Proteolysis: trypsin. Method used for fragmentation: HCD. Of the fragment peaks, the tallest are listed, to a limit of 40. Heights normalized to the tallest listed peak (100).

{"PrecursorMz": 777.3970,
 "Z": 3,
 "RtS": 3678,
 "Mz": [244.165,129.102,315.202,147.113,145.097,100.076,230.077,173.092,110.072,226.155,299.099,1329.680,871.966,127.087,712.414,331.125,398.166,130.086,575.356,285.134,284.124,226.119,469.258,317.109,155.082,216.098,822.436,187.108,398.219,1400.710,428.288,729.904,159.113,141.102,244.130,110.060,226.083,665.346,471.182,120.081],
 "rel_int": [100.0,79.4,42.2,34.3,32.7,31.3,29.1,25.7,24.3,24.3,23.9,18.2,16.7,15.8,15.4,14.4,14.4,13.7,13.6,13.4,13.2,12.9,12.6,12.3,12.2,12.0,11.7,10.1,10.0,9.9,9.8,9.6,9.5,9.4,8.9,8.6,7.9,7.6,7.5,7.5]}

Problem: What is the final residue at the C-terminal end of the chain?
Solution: The residue is lysine (K).

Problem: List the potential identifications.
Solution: {"ATNDSVVADKSC[Carbamidomethyl]EKIHFIAPK": 0.99}

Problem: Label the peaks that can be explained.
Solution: y1 = 147.11, y2 = 244.17, y3 = 315.20, y4 = 428.29, y5 = 575.36, y6 = 712.41, y11^2+ = 665.35, y14^2+ = 822.44, y15^2+ = 871.97, b2 = 173.09, y1-H2O = 129.10, y1-NH3 = 130.09, y2-H2O = 226.16, b2-H2O = 155.08, b5-H2O = 471.18, a2 = 145.10, int(SV-CO) = 159.11, int(SV) = 187.11, int(TN) = 216.10, int(ND) = 230.08, int(DK) = 244.13, int(HF) = 285.13, int(NDS-H2O) = 299.10, int(NDS) = 317.11, int(TND) = 331.13, int(IHF) = 398.22, int(HFIA) = 469.26, H immonium = 110.07, F immonium = 120.08

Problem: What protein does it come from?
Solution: Proteasome subunit beta type-10 (PSMB10, P40306), residues 59 to 79.

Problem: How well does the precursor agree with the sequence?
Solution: The error is -1.9 ppm, given a calculated m/z of 777.3985.

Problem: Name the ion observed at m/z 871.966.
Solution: That's y15^2+ at m/z 871.966, in other words the last 15 residues (VADKSCEKIHFIAPK), charge 2+.

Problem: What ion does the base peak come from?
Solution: The peak at m/z 244.165 is the ion y2, which here means the last 2 residues (PK), charge 1+.